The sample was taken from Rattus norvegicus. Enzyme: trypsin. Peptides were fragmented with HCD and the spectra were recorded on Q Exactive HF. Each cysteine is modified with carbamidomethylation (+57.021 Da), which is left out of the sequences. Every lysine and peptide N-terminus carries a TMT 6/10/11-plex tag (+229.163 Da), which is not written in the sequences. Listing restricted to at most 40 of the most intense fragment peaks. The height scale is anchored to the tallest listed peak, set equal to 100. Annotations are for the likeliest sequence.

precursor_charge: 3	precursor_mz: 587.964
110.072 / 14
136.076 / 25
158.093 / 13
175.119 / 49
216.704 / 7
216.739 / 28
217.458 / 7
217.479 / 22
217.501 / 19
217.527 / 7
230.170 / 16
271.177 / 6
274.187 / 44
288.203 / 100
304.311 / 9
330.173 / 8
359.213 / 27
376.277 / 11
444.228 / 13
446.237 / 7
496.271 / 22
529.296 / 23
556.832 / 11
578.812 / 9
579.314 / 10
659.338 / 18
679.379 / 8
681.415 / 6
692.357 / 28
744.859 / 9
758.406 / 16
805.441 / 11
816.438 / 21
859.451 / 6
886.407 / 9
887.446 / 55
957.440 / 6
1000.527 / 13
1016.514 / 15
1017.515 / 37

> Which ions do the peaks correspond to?
110.07 immonium H, 136.08 immonium Y, 158.09 y1-NH3, 175.12 y1, 230.17 tag ion, 274.19 y2, 446.24 y4, 529.30 b3, 692.36 b4, 805.44 b5, 859.45 b6-NH3, 886.41 y8, 957.44 y9

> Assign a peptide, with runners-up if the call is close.
NANYLATSHDGDVR
Confidence in the match: 99%